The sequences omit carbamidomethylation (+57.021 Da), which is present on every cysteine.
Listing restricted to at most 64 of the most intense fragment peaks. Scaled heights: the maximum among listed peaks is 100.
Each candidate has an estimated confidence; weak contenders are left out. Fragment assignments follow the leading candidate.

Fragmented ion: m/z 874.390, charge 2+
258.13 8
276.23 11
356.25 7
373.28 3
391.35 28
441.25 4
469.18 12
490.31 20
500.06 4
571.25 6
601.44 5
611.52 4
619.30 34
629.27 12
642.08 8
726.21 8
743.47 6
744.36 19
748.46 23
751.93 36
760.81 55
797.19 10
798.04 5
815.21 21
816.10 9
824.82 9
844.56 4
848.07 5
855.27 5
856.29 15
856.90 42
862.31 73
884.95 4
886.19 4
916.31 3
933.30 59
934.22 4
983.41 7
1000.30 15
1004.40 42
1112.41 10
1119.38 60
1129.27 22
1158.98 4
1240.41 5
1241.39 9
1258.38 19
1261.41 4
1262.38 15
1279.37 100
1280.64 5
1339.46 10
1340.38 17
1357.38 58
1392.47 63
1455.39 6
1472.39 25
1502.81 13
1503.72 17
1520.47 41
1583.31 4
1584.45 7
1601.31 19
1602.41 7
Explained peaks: 276.23 = y2 +EK, 391.35 = y3 +D, 490.31 = y4 +V, 619.30 = y5 +E, 748.46 = y6 +E, 862.31 = y7 +N, 933.30 = y8 +A, 1004.40 = y9 +A, 1119.38 = y10 +D, 1279.37 = y11 +C, 1392.47 = y12 +L, 1520.47 = y13 +Q, 760.81 = y13(2+), 824.82 = y14(2+) +Q, 356.25 = b3 +VQQ, 469.18 = b4 +L, 629.27 = b5 +C, 744.36 = b6 +D, 815.21 = b7 +A, 1000.30 = b9 +AN, 1129.27 = b10 +E, 1258.38 = b11 +E, 1357.38 = b12 +V, 1472.39 = b13 +D, 1601.31 = b14 +E, 258.13 = y2-H2O, 916.31 = y8-NH3, 1261.41 = y11-H2O, 1262.38 = y11-NH3, 751.93 = y13-H2O(2+), 726.21 = b6-H2O, 797.19 = b7-H2O, 983.41 = b9-NH3, 1112.41 = b10-NH3, 1240.41 = b11-H2O, 1241.39 = b11-NH3, 1339.46 = b12-H2O, 1340.38 = b12-NH3, 1455.39 = b13-NH3, 1584.45 = b14-NH3, 441.25 = a4, 798.04 = b7-H2O isotope, 816.10 = b7 isotope, 934.22 = y8 isotope, 1602.41 = b14 isotope
Candidate: VQQLCDAANEEVDEK (prob. 99%)
Monoisotopic mass: 1746.7730 Da; Intensity explained: 87%; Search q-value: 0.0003; Observed mass: 1746.765 Da; Residues the ladder does not order: none

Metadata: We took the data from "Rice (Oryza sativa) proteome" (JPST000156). Sample species: Oryza sativa. Conditions of this sample: material: undifferentiated cultured cells; extract: tryptic digest; fraction: IEF fraction 1. The proteins underwent trypsin digestion. Instrument for these spectra: LTQ Orbitrap. Fragment m/z values are accurate only to about 0.5.